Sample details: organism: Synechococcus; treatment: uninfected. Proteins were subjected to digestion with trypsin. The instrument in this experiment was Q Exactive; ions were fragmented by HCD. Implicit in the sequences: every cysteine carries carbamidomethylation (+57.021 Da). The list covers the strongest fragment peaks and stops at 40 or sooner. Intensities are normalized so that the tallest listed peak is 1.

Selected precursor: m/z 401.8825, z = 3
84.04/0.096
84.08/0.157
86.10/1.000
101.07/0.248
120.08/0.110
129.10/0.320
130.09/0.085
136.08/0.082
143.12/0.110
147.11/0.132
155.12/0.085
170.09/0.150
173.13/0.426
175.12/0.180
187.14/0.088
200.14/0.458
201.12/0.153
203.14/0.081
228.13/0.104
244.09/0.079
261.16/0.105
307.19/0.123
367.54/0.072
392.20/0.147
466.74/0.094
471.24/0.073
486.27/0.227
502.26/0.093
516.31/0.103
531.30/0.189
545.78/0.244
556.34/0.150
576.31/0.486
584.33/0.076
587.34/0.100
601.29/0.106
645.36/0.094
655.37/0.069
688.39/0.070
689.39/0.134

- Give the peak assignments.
  86.10 Imm-L/I | 576.31 y5 | 173.13 a2 | 129.10 y1-H2O | 101.07 Imm-Q | 545.78 y10++ | 84.08 Imm-K-NH3 | 201.12 b2 | 689.39 y6 | 147.11 y1 | 84.04 Imm-E-H2O | 466.74 y8++ | 502.26 y9++ | 130.09 y1-NH3 | 244.09 int. DQ

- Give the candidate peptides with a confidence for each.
  LSADQIGESRK, probability 0.99

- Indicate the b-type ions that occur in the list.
  b2.

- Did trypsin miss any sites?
  1, on the C-terminal side of R10.